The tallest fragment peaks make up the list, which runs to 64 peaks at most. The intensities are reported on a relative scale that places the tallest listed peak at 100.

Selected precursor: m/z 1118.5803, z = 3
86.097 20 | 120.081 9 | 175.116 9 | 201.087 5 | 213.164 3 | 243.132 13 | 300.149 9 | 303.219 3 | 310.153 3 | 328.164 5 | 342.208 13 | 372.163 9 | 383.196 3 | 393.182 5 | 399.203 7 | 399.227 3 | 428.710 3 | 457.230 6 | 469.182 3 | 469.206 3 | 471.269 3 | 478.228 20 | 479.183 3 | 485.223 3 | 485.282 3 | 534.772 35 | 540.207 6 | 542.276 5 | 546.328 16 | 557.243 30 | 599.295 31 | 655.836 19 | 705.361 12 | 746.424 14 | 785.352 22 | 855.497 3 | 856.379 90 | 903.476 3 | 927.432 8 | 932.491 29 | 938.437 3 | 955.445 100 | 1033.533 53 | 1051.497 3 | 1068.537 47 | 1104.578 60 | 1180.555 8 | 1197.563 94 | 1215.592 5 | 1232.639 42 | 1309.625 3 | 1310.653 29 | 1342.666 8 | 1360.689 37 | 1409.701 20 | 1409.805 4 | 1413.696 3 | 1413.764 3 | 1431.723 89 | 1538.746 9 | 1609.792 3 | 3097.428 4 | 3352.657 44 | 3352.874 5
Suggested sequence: [+43.0058]-RGDNAPMAVIELVEALTVAQQATGEAEAATKR (prob. 70%)
Measured neutral mass: 3352.719 Da
Ion assignments: immonium L/I at 86.10, y1 at 175.12, internal EA at 201.09, y2 at 303.22, internal AQQ at 328.16, b3 at 372.16, internal AQQA at 399.20, b4-NH3 at 469.18, b9++ at 478.23, b10++ at 534.77, b5-NH3 at 540.21, y5 at 546.33, b5 at 557.24, b11++ at 599.30, b12++ at 655.84, b13++ at 705.36, y7 at 746.42, b7 at 785.35, b8 at 856.38, b17-H2O++ at 903.48, y9 at 932.49, b9-NH3 at 938.44, b9 at 955.45, y10 at 1033.53, b10-NH3 at 1051.50, b10 at 1068.54, y11 at 1104.58, b11-NH3 at 1180.56, b11 at 1197.56, y12-NH3 at 1215.59, y12 at 1232.64, b12 at 1310.65, y13-H2O at 1342.67, y13 at 1360.69, b13 at 1409.70, y14-H2O at 1413.70, y14 at 1431.72, b14 at 1538.75, b15 at 1609.79

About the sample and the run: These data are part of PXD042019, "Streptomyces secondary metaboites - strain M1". The specimen is from Streptomyces globisporus. Sample details: strain: M1 (rhizosphere isolate); material: mycelium (intracellular proteins); time: 3 days; extract: tryptic/Lys-C peptides of TCA-precipitated protein. Digested with trypsin. Mass spectrometer used: TripleTOF 5600.